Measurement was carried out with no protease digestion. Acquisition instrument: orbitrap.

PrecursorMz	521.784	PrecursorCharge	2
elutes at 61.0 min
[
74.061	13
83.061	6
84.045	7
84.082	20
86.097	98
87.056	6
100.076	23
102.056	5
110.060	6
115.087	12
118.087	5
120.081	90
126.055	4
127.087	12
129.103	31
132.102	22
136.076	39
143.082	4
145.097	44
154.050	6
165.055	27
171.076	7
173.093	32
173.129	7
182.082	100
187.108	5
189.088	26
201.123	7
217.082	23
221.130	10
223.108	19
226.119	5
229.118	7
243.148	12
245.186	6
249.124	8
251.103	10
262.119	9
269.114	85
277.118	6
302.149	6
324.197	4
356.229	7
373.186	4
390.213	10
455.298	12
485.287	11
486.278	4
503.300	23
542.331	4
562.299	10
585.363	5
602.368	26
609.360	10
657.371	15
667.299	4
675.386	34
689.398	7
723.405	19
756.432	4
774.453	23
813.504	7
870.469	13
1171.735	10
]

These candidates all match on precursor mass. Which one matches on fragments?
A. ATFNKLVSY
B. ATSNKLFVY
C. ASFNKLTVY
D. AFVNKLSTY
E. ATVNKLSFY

Option: A; peptide: ATFNKLVSY. Counting the matched b and y ions gives 9 for A, 3 for B, 1 for C, 1 for D and 4 for E.

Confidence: 99%
Peak assignments: imm(T) 74.061; imm(K-NH3) 84.082; imm(L/I) 86.097; imm(N) 87.056; imm(F) 120.081; imm(Y) 136.076; a2 145.097; b2 173.093; y1 182.082; int. VS 187.108; int. TF-CO 221.130; int. NK 243.148; int. TF 249.124; y2-H2O 251.103; int. FN 262.119; y2 269.114; b3-H2O 302.149; int. NKL 356.229; int. FNK 390.213; int. NKLV 455.298; int. FNKL 503.300; b5 562.299; y5 609.360; b6-H2O 657.371; b6 675.386; y6 723.405; b7 774.453; y7 870.469